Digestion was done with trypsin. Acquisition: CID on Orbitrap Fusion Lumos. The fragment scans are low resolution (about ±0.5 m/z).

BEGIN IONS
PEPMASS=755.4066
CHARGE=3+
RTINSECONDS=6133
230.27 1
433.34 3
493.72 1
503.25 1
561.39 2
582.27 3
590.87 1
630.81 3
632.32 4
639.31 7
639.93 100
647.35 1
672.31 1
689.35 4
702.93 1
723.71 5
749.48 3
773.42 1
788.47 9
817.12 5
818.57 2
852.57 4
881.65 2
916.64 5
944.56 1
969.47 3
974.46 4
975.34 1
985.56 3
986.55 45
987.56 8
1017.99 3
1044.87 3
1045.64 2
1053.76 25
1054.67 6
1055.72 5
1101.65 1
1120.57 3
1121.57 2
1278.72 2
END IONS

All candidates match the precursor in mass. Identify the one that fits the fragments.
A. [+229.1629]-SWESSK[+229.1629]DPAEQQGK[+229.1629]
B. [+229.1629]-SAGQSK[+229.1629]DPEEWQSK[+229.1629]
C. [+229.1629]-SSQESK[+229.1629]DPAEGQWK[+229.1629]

Answer: A

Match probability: 0.99
What each peak is: 433.34 -> y2, 561.39 -> y3, 689.35 -> y4, 818.57 -> y5, 986.55 -> y7, 1101.65 -> y8, 817.12 -> y11^2+, 974.46 -> y13^2+, 503.25 -> b2, 632.32 -> b3, 1278.72 -> b7, 639.93 -> b7^2+, 852.57 -> b11^2+, 916.64 -> b12^2+, 969.47 -> y7-NH3, 630.81 -> b7-H2O^2+, 788.47 -> b10^2+ or b5-H2O, 749.48 -> precursor-H2O^3+, 987.56 -> y7 13C